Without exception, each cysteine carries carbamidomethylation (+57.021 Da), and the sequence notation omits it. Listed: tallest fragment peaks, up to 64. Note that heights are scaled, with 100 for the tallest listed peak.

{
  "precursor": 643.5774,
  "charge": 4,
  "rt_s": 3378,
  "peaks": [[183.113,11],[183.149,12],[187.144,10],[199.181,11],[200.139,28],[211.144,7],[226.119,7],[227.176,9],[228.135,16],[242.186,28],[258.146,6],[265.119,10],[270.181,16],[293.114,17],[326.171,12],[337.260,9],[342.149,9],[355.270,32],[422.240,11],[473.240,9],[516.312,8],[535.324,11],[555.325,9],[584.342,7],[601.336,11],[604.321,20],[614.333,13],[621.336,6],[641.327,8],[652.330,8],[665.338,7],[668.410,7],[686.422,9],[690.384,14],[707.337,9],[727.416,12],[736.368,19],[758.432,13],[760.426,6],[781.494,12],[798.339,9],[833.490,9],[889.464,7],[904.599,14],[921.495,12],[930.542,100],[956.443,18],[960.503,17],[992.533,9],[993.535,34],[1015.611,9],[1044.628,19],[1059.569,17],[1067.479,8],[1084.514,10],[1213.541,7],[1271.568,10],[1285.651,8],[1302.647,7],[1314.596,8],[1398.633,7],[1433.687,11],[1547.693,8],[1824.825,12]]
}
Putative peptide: GDDKSASHIDSWVQQVKPIFDKA (tentative)
Precursor neutral mass: 2570.280 Da
Assigned peaks: 200.139 is y2-H2O, 690.384 is y6, 798.339 is b8, 1398.633 is b13
Likely co-fragmented peptide: LKIPFGIAQIGK (2+, m/z 642.91): 242.186 is b2, 355.270 is b3, 516.312 is y5, 686.422 is y7, 833.490 is y8, 930.542 is y9

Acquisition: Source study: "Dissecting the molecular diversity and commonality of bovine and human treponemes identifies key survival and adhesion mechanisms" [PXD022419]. Sample details: organism: Treponema phagedenis; material: cell pellet. Digestion was done with trypsin. The experiment used Q Exactive as its mass spectrometer.